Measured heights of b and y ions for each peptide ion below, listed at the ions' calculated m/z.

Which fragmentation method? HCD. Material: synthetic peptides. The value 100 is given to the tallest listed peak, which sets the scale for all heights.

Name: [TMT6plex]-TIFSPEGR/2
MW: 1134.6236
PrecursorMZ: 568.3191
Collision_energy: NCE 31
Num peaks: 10
175.119 81 y1+
232.140 99 y2+
444.302 20 b2+
458.236 14 y4+
545.268 11 y5+
591.370 35 b3+
678.402 100 b4+
692.336 37 y6+
904.498 99 b6+
961.519 40 b7+

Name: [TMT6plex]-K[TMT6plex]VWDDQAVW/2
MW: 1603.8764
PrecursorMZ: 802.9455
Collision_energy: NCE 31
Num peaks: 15
205.097 7 y1+
304.166 4 y2+
494.305 16 b4++
551.818 51 b5++
587.428 5 b1+
615.848 53 b6++
651.366 100 b7++
686.497 3 b2+
700.901 43 b8++
872.576 1 b3+
987.603 3 b4+
1102.630 6 b5+
1230.688 5 b6+
1301.725 8 b7+
1400.794 2 b8+

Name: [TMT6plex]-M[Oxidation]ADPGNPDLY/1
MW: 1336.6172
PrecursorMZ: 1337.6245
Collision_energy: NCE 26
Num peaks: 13
377.206 7 b1+
448.243 7 b2+
507.245 6 y4+
563.270 100 b3+
660.322 2 b4+
717.344 6 b5+
775.362 44 y7+
831.387 68 b6+
890.389 5 y8+
928.440 3 b7+
961.426 3 y9+
1043.467 36 b8+
1156.551 25 b9+

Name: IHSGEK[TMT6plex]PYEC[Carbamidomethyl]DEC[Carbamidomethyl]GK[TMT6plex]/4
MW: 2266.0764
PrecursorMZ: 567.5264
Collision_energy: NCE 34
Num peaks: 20
251.150 27 b2+
297.168 17 y3++
338.182 5 b3+
376.276 19 y1+
433.297 100 y2+
441.256 55 b6++
489.782 5 b7++
515.912 2 b11+++
524.246 3 b5+
558.926 3 b12+++
571.314 21 b8++
593.328 57 y3+
635.835 27 b9++
693.797 2 y9++
715.850 10 b10++
722.370 7 y4+
773.364 23 b11++
837.397 6 y5+
837.885 18 b12++
881.504 5 b6+

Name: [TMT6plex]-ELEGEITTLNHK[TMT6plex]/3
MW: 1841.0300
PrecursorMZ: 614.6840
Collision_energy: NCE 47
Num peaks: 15
257.171 22 y2++
314.192 5 y3++
359.213 50 b1+
376.276 84 y1+
472.297 33 b2+
513.335 33 y2+
601.339 45 b3+
627.378 18 y3+
658.361 53 b4+
740.462 5 y4+
787.404 100 b5+
841.509 2 y5+
900.488 11 b6+
942.557 2 y6+
1001.535 3 b7+

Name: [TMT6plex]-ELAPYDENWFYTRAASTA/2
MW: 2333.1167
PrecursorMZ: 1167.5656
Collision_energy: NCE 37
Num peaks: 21
359.213 100 b1+
472.297 100 b2+
543.334 94 b3+
576.310 8 y6+
640.387 3 b4+
677.358 7 y7+
803.450 3 b5+
840.421 11 y8+
918.477 20 b6+
987.489 11 y9+
1047.520 6 b7+
1161.562 16 b8+
1173.569 8 y10+
1287.612 12 y11+
1347.642 4 b9+
1416.654 23 y12+
1494.710 3 b10+
1531.681 4 y13+
1791.797 28 y15+
1862.834 9 y16+
1975.918 3 y17+

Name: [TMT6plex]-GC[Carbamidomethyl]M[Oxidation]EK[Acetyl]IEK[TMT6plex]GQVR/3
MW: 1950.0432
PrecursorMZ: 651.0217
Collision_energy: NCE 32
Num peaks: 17
175.119 100 y1+
274.187 7 y2+
287.192 8 b1+
402.246 9 y3+
408.766 90 y5++
447.207 36 b5++
459.267 12 y4+
473.288 9 y6++
614.882 89 y8++
679.404 9 y9++
723.300 20 b4+
746.899 23 b8++
775.410 13 b9++
816.525 12 y5+
839.439 35 b10++
888.973 27 b11++
945.568 15 y6+

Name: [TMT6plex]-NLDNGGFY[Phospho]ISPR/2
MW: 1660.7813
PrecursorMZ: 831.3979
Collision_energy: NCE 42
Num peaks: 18
175.119 52 y1+
272.172 76 y2+
344.213 100 b1+
359.204 29 y3+
457.297 26 b2+
472.288 13 y4+
572.324 65 b3+
686.367 14 b4+
715.317 3 y5+
743.389 12 b5+
800.410 39 b6+
947.478 35 b7+
976.429 15 y8+
1090.472 19 y9+
1190.508 8 b8+
1205.499 6 y10+
1390.624 3 b10+
1487.677 3 b11+

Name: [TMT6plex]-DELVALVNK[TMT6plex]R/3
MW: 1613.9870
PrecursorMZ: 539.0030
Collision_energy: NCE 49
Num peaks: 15
175.119 46 y1+
345.197 39 b1+
429.790 4 y5++
474.240 100 b2+
514.843 6 y7++
571.385 4 y8++
587.324 92 b3+
646.420 5 y3+
686.392 64 b4+
745.488 5 y4+
757.429 42 b5+
858.572 6 y5+
870.513 11 b6+
929.609 11 y6+
1028.678 7 y7+

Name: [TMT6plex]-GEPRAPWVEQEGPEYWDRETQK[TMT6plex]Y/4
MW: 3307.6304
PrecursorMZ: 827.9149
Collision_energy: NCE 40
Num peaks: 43
182.081 2 y1+
287.192 17 b1+
335.198 43 b4++
370.716 9 b5++
416.234 100 b2+
419.243 7 b6++
512.282 21 b7++
513.287 6 b3+
527.298 56 y6++
539.339 23 y2+
561.817 18 b8++
584.812 4 y7++
626.338 35 b9++
667.398 10 y3+
669.388 5 b4+
677.851 8 y8++
690.367 24 b10++
740.425 5 b5+
754.888 23 b11++
759.383 19 y9++
768.445 16 y4+
783.399 28 b12++
804.724 2 b18+++
823.904 8 y10++
831.925 3 b13++
872.431 7 y11++
896.447 29 b14++
897.488 22 y5+
900.941 22 y12++
965.142 12 y21+++
965.463 30 y13++
977.978 6 b15++
1023.557 3 b7+
1029.492 5 y14++
1053.589 3 y6+
1094.013 7 y15++
1122.626 3 b8+
1128.532 5 b17++
1143.547 4 y16++
1236.587 2 y17++
1251.668 3 b9+
1285.114 3 y18++
1320.632 3 y19++

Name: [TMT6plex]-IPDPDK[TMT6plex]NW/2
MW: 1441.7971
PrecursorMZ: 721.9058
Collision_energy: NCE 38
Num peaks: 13
343.254 97 b1+
440.307 2 b2+
444.742 7 y5++
550.782 4 y7++
555.334 63 b3+
562.839 3 b6++
619.861 6 b7++
676.398 40 y3+
767.414 8 b5+
791.425 3 y4+
888.478 100 y5+
1003.505 6 y6+
1100.557 57 y7+